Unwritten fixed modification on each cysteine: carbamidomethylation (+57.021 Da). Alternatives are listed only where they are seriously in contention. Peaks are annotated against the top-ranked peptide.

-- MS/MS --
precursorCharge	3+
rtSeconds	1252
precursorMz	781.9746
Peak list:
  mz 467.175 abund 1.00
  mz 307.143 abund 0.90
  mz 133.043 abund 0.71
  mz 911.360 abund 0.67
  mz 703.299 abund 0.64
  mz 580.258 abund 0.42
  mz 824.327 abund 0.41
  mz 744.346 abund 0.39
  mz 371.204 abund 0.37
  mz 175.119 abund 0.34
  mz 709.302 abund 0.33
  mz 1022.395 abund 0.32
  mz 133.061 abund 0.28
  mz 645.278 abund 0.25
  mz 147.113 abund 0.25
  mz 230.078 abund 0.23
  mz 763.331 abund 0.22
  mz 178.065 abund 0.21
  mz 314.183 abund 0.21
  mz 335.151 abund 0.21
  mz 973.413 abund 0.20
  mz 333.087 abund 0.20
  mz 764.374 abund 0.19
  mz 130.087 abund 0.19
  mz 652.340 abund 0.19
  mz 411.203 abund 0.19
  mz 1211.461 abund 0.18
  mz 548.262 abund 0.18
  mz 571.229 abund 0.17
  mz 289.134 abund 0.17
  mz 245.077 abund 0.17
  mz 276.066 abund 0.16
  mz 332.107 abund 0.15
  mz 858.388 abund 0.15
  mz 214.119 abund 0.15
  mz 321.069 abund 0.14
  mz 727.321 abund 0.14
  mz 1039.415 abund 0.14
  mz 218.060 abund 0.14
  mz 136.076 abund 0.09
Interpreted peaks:
147.113 y_1 +K
307.143 y_2 +C
467.175 y_3 +C
580.258 y_4 +L
709.302 y_5 +E
824.327 y_6 +D
911.360 y_7 +S
1039.415 y_8 +Q
1211.461 y_10 +GD
314.183 b_3 +KNA
645.278 b_6 +CNG
744.346 b_7 +V
858.388 b_8 +N
973.413 b_9 +D
130.087 y_1-NH3
289.134 y_2-H2O
1022.395 y_8-NH3
571.229 b_5-NH3
727.321 b_7-NH3
214.119 int. VN
218.060 int. CG
230.078 int. ND
245.077 int. DE
276.066 int. DC
321.069 int. CC
332.107 int. SDE
333.087 int. DCG
133.043 Imm-C(cam)
Shortlist: {"KNACNGVNDCGDQSDELCCK": "almost certain, 99%"}
Molecular formula: C87H142N30O38S4 | Calculated monoisotopic mass: 2342.8984 Da | Error: +1.5 ppm | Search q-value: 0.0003 | Protein's organism: Equus caballus | Precursor neutral mass: 2342.902 Da

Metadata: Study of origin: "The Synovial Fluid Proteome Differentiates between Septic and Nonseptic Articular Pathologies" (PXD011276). organism=Equus caballus. Conditions of this sample: material: synovial fluid; health: osteoarthritis; extract: ProteoMiner low-abundance protein enrichment, on-bead tryptic digest. The peptides result from digestion with trypsin. The instrument in this experiment was Q Exactive.